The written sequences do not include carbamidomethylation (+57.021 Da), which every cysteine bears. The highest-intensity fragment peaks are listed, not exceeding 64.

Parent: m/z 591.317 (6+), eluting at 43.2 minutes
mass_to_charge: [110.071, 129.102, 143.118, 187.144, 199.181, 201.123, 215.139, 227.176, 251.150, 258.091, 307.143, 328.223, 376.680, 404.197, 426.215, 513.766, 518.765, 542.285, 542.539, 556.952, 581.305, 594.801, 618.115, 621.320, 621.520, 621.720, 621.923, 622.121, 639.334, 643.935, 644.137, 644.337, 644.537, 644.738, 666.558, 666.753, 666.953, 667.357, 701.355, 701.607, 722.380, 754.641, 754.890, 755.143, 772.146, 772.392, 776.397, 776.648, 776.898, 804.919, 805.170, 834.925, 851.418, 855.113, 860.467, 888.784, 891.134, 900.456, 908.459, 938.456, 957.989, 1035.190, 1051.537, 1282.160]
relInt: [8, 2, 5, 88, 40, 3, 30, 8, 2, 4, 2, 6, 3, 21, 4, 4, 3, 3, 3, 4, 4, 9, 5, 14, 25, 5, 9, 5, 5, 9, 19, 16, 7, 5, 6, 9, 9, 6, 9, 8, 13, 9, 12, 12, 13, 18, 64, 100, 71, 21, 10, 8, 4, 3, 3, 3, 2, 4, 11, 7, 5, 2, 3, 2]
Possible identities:
1. TLLISTLHRPMDLHVFHALRQPDVPNHPCK | 90%
Mods: only the fixed ones
Theoretical neutral mass: 3541.8551 Da
Explained intensity: 25%
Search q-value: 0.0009
Protein's organism: Homo sapiens
Residues whose order the peaks leave open: T1-L2, I4-H8, R9-D12, L13-H14, H17-D23, P25-H27, C29-K30
What each peak is:
mz,ion
110.071,H immonium
129.102,y1-H2O
187.144,a2
215.139,b2
307.143,y2
328.223,b3
376.680,y6++
404.197,y3
426.215,y7++
556.952,y14+++
722.380,y18+++
834.925,y14++
851.418,y7
888.784,y22+++
908.459,y15++
957.989,y16++

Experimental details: Organism(s): Homo sapiens. Sample details: run type: fraction series; material: purified dynactin complex from brain; treatment: BS3 crosslinking; dose: 1.5 mM BS3; time: 2 hours crosslinking at 4 °C; extract: strong cation exchange crosslink enrichment; fraction: SCX fractions 24-27. The digesting enzyme was trypsin. Acquisition instrument: Orbitrap Fusion Lumos.